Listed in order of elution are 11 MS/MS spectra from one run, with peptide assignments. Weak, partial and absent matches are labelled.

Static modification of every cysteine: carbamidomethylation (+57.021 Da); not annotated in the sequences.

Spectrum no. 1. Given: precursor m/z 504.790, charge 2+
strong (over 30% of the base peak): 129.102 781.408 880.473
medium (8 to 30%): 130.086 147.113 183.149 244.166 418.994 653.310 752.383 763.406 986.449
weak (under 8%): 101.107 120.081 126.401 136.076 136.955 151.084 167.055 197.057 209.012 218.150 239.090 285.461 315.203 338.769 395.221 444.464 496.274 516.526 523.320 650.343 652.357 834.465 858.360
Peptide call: KVEEAVIAK with a sodium ion in place of a proton (+21.982 Da) (unlocalised) [90%]
Annotated peaks:
101.107: a1
129.102: y1-18
130.086: y1-17
147.113: y1
218.150: y2
496.274: precursor-17^2+
781.408: y7
880.473: y8

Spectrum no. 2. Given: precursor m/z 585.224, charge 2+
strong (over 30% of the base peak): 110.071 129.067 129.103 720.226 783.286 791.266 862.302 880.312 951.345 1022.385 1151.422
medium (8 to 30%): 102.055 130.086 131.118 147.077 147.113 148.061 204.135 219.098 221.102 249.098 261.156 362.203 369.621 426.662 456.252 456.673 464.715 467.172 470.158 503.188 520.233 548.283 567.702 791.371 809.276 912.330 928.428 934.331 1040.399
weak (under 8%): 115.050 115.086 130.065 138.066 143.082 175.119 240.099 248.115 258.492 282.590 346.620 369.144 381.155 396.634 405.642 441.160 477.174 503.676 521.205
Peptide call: EQGGQAEAAAAE, carrying a calcium ion in place of two protons (+37.947 Da) at an undetermined site [90%]
Annotated peaks:
102.055: a1
115.050: int(GG)
115.086: int(AA-28)
143.082: int(AA)
148.061: y1
219.098: y2
240.099: b2-18
720.226: b7-18
791.266: b8-18
809.276: b8
862.302: b9-18
880.312: b9
912.330: y10
934.331: b10-17
951.345: b10
1022.385: b11
1040.399: y11

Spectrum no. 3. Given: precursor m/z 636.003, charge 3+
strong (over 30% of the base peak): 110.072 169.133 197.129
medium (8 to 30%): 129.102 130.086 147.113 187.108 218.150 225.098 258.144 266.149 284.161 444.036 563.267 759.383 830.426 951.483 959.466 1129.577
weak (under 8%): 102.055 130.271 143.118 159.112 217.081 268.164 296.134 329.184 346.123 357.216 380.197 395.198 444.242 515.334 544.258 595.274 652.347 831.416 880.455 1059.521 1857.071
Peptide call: PVSVAVSHAVEAPVSEEAK [99%]
Annotated peaks:
102.055: imm. E
110.072: imm. H
129.102: y1-18
130.086: y1-17
147.113: y1
159.112: int(VS-28)
169.133: a2
187.108: int(VS)
197.129: b2
217.081: int(SE)
218.150: y2
225.098: int(SH)
258.144: int(SVA)
266.149: b3-18
268.164: int(APV)
284.161: b3
296.134: int(SHA)
329.184: y3-18
346.123: int(SEE)
357.216: int(VSVA)
380.197: y7^2+
563.267: y5
759.383: y7
830.426: y8
880.455: b18^2+
959.466: y9
1129.577: y11

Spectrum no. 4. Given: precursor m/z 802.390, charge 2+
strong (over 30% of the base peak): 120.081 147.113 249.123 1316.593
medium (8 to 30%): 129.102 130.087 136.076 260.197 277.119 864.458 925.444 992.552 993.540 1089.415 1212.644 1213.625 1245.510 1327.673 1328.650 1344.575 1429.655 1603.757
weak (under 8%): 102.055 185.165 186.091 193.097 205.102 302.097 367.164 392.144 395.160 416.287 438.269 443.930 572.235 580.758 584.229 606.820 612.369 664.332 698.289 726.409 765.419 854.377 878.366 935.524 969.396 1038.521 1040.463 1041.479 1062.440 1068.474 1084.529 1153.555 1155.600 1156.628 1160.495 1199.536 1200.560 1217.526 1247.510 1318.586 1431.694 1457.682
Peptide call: none found

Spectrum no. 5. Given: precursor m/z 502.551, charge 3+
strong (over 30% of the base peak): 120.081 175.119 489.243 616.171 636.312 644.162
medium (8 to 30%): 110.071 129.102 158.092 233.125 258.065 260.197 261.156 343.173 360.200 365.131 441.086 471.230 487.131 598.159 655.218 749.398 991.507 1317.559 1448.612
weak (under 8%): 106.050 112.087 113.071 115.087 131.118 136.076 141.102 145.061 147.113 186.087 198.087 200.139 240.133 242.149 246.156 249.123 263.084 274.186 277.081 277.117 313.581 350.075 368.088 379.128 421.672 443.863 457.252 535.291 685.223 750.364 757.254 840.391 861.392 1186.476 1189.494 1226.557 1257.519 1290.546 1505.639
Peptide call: GSATCELIFENAR, carrying a calcium ion in place of two protons (+37.947 Da) at an undetermined site [90%]
Annotated peaks:
112.087: imm. R-17
120.081: imm. F
145.061: b2
158.092: y1-17
175.119: y1
186.087: int(NA)
198.087: b3-18
246.156: y2
249.123: int(FE-28)
277.117: int(FE)
343.173: y3-17
360.200: y3
471.230: y4-18
489.243: y4
616.171: a6
636.312: y5
644.162: b6
749.398: y6
757.254: b7
1189.494: y9
1290.546: y10
1448.612: y12
1505.639: precursor

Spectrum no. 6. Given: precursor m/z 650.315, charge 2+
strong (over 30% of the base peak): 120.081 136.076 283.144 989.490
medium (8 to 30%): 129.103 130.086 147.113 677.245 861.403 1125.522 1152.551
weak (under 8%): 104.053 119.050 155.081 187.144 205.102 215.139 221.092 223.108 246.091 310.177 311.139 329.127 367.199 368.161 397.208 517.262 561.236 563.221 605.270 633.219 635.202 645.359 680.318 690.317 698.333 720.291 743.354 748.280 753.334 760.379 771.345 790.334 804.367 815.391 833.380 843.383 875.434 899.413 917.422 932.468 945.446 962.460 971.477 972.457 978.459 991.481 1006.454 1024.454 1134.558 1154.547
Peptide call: FYGATDIISYK with a sodium ion in place of a proton (+21.982 Da); the site is not settled [90%]
Annotated peaks:
120.081: imm. F
129.103: y1-18
130.086: y1-17
136.076: imm. Y
147.113: y1
221.092: int(YG)
283.144: a2
310.177: y2
311.139: b2
368.161: b3
397.208: y3
677.245: b6
743.354: y6-17
760.379: y6
790.334: b7
932.468: y8
971.477: y9-18
972.457: b9-18
989.490: y9
1134.558: y10-18
1152.551: y10

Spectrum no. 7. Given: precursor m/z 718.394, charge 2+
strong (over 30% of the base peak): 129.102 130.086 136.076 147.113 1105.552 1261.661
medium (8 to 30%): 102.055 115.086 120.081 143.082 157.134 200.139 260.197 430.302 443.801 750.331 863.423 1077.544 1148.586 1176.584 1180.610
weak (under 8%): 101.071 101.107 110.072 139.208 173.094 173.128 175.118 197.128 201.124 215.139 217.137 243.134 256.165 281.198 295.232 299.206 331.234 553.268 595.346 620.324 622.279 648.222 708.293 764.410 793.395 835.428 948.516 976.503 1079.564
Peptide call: AALTNEQIIEAIK and a sodium ion in place of a proton (+21.982 Da), position not fixed by the fragments [90%]
Annotated peaks:
101.071: imm. Q
101.107: imm. K
102.055: imm. E
115.086: a2
129.102: y1-18
130.086: y1-17
143.082: b2
147.113: y1
197.128: int(LT-18)
215.139: int(LT)
243.134: int(IE)
256.165: b3
260.197: y2
331.234: y3
622.279: b6
750.331: b7
835.428: a8
863.423: b8
948.516: a9
976.503: b9
1079.564: y9
1105.552: b10
1148.586: a11
1176.584: b11
1180.610: y10

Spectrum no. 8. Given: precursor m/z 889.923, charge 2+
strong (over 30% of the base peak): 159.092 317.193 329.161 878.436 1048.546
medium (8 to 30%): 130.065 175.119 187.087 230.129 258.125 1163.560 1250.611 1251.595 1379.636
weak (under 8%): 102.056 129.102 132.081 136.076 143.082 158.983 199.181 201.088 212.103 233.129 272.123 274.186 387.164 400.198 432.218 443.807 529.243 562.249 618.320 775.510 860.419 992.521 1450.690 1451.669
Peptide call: AAWAESN(deam)GLPYSVDAAR [99%]
Annotated peaks:
102.056: imm. E
136.076: imm. Y
143.082: b2
159.092: imm. W
175.119: y1
201.088: int(AE)
230.129: int(AW-28)
258.125: int(AW)
317.193: y3
329.161: b3
387.164: int(WAE)
400.198: b4
432.218: y4
529.243: b5
562.249: int(PYSVD)
618.320: y6
860.419: y8-18
878.436: y8
1048.546: y10
1163.560: y11
1250.611: y12
1379.636: y13
1450.690: y14

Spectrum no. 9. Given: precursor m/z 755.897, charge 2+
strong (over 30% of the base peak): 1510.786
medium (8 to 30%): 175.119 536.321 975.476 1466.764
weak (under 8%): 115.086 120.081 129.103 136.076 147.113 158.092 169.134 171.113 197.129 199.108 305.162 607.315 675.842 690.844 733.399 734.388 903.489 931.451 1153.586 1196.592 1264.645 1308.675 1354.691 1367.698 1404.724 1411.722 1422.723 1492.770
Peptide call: VPTPTGSVVDLTFR + a sodium ion in place of a proton (+21.982 Da) (site open) [40%]
Annotated peaks:
120.081: imm. F
158.092: y1-17
169.134: a2
175.119: y1
197.129: b2
305.162: y2-17
536.321: y4
607.315: y11^2+
975.476: b10
1196.592: y11-17
1411.722: y13
1510.786: precursor

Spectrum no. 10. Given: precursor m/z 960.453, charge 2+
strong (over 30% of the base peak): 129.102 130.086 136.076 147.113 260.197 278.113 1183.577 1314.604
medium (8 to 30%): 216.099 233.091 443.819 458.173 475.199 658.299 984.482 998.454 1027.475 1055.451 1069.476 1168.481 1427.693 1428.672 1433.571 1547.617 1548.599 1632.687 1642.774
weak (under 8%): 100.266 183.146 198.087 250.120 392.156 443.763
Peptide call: YNNTLMGVNMSGENLLK with a sodium ion in place of a proton (+21.982 Da); the site is not settled [90%]
Annotated peaks:
129.102: y1-18
130.086: y1-17
136.076: imm. Y
147.113: y1
198.087: int(NT-18)
216.099: int(NT)
250.120: a2
260.197: y2
278.113: b2
392.156: b3
475.199: b4-18
1027.475: y9
1183.577: y11
1314.604: y12
1427.693: y13
1433.571: b13
1547.617: b14
1642.774: y15

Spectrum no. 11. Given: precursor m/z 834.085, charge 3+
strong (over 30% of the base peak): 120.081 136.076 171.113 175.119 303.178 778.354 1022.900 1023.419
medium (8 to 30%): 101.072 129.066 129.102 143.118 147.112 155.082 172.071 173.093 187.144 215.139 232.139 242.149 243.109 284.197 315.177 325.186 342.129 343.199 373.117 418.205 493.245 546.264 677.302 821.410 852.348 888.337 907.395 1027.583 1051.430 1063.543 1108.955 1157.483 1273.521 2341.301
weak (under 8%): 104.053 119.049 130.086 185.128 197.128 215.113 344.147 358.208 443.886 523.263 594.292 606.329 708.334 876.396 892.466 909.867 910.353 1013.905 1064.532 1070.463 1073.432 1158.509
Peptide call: NGATTIVCPGFLFQTAINAM(ox)QTK isolated at M+1 [90%]
Annotated peaks:
101.072: imm. Q
104.053: imm. M
120.081: imm. F
129.102: y1-18
130.086: y1-17
147.112: y1
172.071: b2
215.113: a3
243.109: b3
358.208: y3-18
594.292: y5
708.334: y6
821.410: y7
892.466: y8

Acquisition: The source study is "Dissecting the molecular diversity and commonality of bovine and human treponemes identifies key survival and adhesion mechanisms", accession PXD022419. The sample: material: cell pellet. Enzymatic digestion was performed using trypsin. Which instrument? Q Exactive.